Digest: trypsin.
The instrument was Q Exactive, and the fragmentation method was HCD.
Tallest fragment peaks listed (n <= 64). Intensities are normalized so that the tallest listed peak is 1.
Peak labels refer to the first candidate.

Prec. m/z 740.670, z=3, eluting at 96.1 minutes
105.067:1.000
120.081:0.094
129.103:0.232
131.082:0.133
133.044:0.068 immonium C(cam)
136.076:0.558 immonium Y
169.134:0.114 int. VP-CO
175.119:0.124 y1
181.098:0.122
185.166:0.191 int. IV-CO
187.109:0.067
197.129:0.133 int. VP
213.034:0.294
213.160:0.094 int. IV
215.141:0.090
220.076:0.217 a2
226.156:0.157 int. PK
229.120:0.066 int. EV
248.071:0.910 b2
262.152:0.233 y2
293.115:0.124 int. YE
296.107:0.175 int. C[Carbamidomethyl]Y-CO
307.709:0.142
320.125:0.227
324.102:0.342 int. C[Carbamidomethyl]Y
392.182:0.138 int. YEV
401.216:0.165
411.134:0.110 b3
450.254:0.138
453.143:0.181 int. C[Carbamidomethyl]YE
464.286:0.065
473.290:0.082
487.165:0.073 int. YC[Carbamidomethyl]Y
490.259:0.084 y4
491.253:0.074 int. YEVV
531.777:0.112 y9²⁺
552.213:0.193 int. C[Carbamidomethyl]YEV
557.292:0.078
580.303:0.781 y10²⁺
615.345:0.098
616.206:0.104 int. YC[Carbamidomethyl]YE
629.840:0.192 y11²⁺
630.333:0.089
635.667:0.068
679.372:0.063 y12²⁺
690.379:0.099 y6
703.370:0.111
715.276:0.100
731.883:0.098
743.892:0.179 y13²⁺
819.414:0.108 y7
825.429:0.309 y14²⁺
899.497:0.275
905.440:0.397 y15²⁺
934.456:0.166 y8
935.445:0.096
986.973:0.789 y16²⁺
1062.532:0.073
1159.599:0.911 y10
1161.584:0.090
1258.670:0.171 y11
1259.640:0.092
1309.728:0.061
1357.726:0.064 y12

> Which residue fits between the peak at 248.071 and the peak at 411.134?
It works out to 163.063, which fits tyrosine (Y) (residue mass 163.063).

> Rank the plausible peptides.
SC[Carbamidomethyl]YC[Carbamidomethyl]YEVVPKDESIVESR (confidence 99%)

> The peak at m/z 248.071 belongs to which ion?
At m/z 248.071: b2, corresponding to the first 2 residues (SC), charge 1+.

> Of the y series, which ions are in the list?
y1, y2, y4, y6, y7, y8, y9, y10, y11, y12, y13, y14, y15 and y16.

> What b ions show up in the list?
b2 and b3.